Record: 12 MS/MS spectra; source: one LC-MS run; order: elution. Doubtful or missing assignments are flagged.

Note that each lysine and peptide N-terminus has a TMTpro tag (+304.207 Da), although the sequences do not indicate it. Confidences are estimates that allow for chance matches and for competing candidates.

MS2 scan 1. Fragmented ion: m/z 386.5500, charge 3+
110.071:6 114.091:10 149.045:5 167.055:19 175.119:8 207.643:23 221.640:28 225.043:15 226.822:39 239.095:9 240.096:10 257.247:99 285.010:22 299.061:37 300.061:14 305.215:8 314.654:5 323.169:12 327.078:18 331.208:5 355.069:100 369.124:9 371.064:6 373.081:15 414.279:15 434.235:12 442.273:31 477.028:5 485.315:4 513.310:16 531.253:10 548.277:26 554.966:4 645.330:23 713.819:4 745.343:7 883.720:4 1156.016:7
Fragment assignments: Imm-H 110.071 | y1 175.119 | b1^2 221.640 | whole tag 305.215 | y6-NH3^2 314.654 | y6^2 323.169 | a1 414.279 | y4 434.235 | b1 442.273 | a2 485.315 | b2 513.310 | y5-NH3 531.253 | y5 548.277 | y6 645.330
Possible sequences:
- HAPNTGTR - fairly high, 85%
- something unlisted - very low, 15%
Monoisotopic mass: 1156.6274 Da
Precursor mass error: +0.7 ppm

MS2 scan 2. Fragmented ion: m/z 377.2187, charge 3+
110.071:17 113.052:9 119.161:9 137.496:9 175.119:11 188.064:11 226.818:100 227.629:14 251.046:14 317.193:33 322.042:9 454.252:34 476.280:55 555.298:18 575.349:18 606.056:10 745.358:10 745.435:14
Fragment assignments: Imm-H 110.071 | y1 175.119 | y4^2 227.629 | y3 317.193 | y4 454.252 | b2 476.280 | y5 555.298 | b3 575.349
Possible sequences:
- GNVTHAAR - fairly high, 90%
Monoisotopic mass: 1128.6324 Da
Precursor mass error: +1.6 ppm

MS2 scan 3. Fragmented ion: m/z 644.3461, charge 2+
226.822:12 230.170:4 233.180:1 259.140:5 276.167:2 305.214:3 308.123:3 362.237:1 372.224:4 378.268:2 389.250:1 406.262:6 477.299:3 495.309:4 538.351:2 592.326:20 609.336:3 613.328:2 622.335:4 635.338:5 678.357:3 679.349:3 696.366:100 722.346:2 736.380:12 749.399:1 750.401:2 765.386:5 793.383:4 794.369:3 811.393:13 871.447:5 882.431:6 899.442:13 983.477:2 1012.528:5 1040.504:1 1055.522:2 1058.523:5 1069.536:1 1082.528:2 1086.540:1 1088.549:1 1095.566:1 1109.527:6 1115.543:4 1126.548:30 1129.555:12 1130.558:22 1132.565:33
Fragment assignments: y2-NH3 259.140 | y2 276.167 | whole tag 305.214 | y3-NH3 372.224 | y3 389.250 | precursor-H2O^2 635.338 | a6 871.447 | b6 899.442 | b7 1012.528 | b8-H2O 1095.566
Possible sequences:
- SADFSSLTR - very low, 30%
- something unlisted - medium, 70%

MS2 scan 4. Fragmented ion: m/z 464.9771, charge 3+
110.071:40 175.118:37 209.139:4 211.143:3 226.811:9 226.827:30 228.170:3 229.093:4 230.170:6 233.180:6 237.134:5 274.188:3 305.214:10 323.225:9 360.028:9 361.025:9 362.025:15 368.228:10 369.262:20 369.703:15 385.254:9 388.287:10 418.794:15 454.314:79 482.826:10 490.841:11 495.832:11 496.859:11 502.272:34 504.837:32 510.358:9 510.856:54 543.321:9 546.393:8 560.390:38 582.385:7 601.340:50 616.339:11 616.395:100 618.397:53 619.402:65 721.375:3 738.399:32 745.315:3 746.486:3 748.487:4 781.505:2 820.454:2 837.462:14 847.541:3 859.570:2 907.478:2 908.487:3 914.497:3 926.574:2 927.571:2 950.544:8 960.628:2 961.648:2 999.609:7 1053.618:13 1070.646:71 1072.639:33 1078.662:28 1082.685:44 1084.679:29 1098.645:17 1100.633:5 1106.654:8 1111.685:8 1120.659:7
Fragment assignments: y1 175.118 | whole tag 305.214 | y3-NH3 368.228 | b1^2 369.262 | y3 385.254 | b3^2 454.314 | b4-H2O^2 495.832 | b4^2 504.837 | y5 543.321
Possible sequences:
- KIGTPLR - low, 60%
- something unlisted - low, 40%
Looks chimeric with: KVAIVHVNNVR (4+, m/z 465.05): y2 274.188 | y4 502.272 | y5 601.340 | y6 738.399 | y7 837.462 | y8 950.544 | y10 1120.659

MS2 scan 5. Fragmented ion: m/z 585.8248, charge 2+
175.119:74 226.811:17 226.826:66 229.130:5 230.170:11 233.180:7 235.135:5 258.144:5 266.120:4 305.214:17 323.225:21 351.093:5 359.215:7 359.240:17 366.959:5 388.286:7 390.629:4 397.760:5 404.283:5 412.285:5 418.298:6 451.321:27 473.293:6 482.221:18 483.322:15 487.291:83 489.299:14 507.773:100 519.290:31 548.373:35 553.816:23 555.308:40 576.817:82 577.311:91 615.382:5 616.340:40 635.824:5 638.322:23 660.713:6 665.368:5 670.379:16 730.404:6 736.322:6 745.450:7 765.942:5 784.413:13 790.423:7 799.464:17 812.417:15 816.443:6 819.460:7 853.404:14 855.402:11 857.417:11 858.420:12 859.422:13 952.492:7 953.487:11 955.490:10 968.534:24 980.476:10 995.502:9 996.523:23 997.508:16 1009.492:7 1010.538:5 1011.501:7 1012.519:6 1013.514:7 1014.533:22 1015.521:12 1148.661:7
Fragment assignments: nothing assigned
Possible sequences: not identified

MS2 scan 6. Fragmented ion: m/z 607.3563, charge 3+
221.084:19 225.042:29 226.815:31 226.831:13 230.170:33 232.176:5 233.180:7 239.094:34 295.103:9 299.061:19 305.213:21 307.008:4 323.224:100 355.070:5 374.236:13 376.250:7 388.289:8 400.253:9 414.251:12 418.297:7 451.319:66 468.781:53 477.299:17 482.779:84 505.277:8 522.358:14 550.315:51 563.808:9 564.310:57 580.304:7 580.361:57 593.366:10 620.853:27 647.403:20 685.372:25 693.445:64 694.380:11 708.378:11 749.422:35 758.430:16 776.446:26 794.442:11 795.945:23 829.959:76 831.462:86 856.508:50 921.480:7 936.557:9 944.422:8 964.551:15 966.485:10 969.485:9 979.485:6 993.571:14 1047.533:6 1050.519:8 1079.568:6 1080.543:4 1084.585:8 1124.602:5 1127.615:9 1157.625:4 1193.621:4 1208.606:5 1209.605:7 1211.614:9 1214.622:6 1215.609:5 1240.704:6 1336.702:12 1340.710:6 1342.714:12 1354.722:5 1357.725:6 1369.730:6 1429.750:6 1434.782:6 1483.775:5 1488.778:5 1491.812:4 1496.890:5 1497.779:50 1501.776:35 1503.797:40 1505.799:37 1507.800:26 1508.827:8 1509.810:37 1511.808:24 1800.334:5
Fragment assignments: nothing assigned
Possible sequences: none found

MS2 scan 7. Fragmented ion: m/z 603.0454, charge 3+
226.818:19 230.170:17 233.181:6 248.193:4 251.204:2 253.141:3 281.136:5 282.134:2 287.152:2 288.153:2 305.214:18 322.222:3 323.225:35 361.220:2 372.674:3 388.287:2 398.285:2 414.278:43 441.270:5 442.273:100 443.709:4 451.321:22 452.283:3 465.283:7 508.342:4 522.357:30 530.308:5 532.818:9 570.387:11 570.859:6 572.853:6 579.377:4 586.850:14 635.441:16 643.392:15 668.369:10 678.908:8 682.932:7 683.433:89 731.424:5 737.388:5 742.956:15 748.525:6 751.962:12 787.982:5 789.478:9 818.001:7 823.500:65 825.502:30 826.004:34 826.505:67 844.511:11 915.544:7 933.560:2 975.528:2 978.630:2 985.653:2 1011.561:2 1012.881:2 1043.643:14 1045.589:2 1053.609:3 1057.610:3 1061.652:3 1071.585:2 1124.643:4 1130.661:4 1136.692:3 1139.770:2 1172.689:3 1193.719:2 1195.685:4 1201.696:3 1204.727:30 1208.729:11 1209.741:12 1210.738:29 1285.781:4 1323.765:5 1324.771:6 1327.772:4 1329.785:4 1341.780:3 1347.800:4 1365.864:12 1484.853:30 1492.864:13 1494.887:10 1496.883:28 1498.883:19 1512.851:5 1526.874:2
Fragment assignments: whole tag 305.214 | y1 451.321 | y2 522.357 | y3 635.441 | y4 748.525 | b9 1172.689 | b10 1285.781
Possible sequences:
- VPEISAASILAK - very low, 30%
- something unlisted - medium, 70%

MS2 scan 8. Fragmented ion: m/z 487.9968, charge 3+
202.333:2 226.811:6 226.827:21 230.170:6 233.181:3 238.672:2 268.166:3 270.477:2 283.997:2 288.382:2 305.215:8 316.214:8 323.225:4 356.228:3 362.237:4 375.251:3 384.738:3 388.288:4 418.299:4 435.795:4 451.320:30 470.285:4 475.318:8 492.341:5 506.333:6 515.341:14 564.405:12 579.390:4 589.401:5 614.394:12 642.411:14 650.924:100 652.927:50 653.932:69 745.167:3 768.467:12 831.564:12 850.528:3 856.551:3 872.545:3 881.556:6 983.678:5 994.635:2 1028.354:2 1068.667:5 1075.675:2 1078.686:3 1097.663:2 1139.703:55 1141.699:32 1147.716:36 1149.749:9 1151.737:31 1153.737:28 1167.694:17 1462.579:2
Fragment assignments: whole tag 305.215 | b3^2 316.214 | b4-NH3^2 356.228 | b1 362.237 | b5-NH3^2 384.738 | y1 451.320 | b2 475.318 | b7^2 506.333 | y2 564.405 | b3-NH3 614.394 | b5-NH3 768.467 | y5 831.564 | b6-NH3 881.556 | b7-NH3 994.635
Possible sequences:
- GLRPGLLK - medium, 75%
- something unlisted - very low, 25%

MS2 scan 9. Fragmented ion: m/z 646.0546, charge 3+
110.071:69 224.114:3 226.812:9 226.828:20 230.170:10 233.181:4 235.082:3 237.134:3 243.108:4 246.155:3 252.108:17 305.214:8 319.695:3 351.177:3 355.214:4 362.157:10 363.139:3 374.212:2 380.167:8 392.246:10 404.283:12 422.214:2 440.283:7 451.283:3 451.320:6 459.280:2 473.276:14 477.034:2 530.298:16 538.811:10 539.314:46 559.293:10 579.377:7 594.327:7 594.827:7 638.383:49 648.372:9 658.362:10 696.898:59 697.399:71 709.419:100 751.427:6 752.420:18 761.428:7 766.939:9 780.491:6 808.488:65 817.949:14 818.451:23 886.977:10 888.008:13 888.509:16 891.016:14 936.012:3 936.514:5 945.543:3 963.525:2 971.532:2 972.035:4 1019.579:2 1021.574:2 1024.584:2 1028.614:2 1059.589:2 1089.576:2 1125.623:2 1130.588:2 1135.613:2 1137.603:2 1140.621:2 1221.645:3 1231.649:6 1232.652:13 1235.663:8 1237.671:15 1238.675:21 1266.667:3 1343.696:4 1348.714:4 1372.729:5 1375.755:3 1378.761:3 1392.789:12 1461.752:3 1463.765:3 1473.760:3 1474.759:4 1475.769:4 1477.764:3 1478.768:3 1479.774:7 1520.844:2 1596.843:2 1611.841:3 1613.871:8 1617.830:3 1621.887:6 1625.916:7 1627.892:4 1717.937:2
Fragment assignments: nothing assigned
Possible sequences: no reliable match

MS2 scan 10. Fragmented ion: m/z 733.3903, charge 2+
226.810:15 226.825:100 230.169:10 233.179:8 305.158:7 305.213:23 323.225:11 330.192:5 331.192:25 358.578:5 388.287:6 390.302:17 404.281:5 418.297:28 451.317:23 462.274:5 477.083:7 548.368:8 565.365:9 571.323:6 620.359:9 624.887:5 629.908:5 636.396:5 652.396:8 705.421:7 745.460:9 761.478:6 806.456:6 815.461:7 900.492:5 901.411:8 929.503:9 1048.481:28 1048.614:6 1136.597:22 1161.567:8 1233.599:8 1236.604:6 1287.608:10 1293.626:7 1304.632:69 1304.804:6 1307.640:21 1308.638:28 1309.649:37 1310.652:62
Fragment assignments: y2-NH3 305.158 | whole tag 305.213 | a1 390.302 | b1 418.297 | b2 565.365 | b3 652.396 | b4 815.461 | y7 901.411 | b5 929.503 | y8 1048.481
Possible sequences:
- IFSYNQSFR - fairly high, 85%
- something unlisted - very low, 15%
Monoisotopic mass: 1464.7686 Da
Precursor mass error: -1.7 ppm

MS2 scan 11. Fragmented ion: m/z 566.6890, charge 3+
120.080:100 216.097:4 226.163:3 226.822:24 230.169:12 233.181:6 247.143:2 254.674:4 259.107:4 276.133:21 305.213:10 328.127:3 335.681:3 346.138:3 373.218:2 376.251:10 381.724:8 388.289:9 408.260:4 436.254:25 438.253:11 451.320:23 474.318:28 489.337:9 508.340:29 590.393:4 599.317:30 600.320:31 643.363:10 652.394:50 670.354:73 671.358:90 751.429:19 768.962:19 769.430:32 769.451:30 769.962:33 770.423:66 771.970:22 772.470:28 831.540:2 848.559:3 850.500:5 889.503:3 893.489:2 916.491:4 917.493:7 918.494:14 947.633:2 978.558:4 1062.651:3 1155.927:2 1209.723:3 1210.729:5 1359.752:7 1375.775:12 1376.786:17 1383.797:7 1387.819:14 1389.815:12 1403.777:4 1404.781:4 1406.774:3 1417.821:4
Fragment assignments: Imm-F 120.080 | whole tag 305.213 | b1 376.251 | y5^2 474.318 | b2 489.337 | y2-NH3 590.393 | b4 751.429 | y4-NH3 831.540 | y4 848.559 | b5 850.500 | y5 947.633 | b6 978.558 | y6 1062.651 | y7 1209.723
Possible sequences:
- ALFDVQIKR - fairly high, 85%
- something unlisted - very low, 15%
Monoisotopic mass: 1697.0485 Da
Precursor mass error: -2.0 ppm

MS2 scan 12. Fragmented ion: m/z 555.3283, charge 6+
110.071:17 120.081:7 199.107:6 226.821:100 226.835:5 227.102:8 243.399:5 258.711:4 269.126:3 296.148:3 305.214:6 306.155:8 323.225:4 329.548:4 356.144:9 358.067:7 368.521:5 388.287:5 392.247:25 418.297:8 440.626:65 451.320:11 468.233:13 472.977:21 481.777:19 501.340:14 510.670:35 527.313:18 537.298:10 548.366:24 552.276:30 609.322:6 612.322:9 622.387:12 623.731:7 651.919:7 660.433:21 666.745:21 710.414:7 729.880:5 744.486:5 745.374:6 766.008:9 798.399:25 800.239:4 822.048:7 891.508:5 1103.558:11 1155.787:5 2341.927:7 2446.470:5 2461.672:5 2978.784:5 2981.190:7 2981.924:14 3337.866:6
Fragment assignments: Imm-H 110.071 | PE-CO internal 199.107 | PE internal 227.102 | whole tag 305.214 | PAH internal 306.155 | PEE internal 356.144 | y10^3 368.521 | b6^3 440.626 | y8^2 468.233 | b7^3 472.977 | b8^3 510.670 | b9^3 548.366 | y10^2 552.276 | y6 612.322 | b11^3 623.731 | b6-NH3^2 651.919 | b6^2 660.433 | b12^3 666.745 | y13^2 729.880 | y7 798.399 | b9^2 822.048 | y10 1103.558
Possible sequences:
- RVVLKDPLLPEELLPAHWAGHTAR - fairly high, 90%
Monoisotopic mass: 3325.9272 Da
Precursor mass error: -0.3 ppm

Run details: The enzyme used for digestion was trypsin. Source instrument: Orbitrap Fusion Lumos.